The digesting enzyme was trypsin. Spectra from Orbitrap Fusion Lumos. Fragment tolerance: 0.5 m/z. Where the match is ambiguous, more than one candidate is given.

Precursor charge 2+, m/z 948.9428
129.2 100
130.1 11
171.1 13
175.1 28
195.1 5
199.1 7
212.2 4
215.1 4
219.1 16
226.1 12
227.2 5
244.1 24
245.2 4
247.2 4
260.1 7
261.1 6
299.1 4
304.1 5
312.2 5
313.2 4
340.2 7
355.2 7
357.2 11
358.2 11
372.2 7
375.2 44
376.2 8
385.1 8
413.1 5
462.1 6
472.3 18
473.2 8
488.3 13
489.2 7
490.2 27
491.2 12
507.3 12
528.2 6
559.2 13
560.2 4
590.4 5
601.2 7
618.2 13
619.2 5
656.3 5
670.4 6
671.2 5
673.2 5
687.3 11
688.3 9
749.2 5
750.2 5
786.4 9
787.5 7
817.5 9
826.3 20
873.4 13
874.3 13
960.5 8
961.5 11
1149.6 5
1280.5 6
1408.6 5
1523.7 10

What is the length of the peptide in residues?
17 residues.

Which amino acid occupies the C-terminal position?
Arginine (R)

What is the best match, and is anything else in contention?
DMKDQMSTSSVQALAER
Estimated confidence: 99%

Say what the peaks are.
175.1 → y1+
219.1 → a2+
247.2 → b2+
304.1 → y2+
357.2 → b3-H2O+ or y3-H2O+
358.2 → y3-NH3+ or b3-NH3+
375.2 → y3+ or b3+
462.1 → a4+
488.3 → y4+
490.2 → b4+
559.2 → y5+
560.2 → y5+ isotope
590.4 → a5+
601.2 → b5-NH3+
618.2 → b5+
619.2 → b5+ isotope
687.3 → y6+
749.2 → b6+
786.4 → y7+
826.3 → y15++
873.4 → y8+
960.5 → y9+

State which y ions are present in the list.
y1, y2, y4, y5, y6, y7, y8, y9 and y15.

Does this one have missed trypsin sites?
1, C-terminal to K3.